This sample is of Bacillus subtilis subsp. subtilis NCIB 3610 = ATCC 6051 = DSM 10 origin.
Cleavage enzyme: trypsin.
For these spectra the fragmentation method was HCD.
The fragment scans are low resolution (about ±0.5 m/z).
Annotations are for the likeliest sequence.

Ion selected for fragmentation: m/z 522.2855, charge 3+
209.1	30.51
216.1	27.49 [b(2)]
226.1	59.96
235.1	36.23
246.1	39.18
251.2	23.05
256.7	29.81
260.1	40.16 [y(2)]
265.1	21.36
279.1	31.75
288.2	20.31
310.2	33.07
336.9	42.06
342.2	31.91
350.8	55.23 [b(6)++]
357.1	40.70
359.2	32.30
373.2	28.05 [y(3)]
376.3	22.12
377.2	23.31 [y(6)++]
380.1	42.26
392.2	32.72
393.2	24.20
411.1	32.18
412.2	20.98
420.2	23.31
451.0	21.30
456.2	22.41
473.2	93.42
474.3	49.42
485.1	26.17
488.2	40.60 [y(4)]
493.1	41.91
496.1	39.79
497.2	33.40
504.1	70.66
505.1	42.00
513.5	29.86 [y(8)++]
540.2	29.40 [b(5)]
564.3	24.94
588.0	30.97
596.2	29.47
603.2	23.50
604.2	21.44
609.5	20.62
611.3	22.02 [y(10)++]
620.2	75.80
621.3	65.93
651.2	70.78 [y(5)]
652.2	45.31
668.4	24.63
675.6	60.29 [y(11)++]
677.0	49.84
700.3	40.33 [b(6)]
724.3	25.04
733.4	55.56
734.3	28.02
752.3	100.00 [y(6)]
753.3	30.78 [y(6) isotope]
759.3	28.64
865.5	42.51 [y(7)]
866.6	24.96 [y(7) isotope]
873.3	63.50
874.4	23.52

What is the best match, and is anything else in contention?
- TNKPVC(cam)LTYDLIK 0.99

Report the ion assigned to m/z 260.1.
The peak at m/z 260.1 is assigned to y(2), which represents the last 2 residues (IK), charge 1+.

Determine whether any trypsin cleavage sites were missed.
It has none.

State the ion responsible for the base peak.
Assignment for m/z 752.3: y(6), i.e. the last 6 residues (TYDLIK), charge 1+.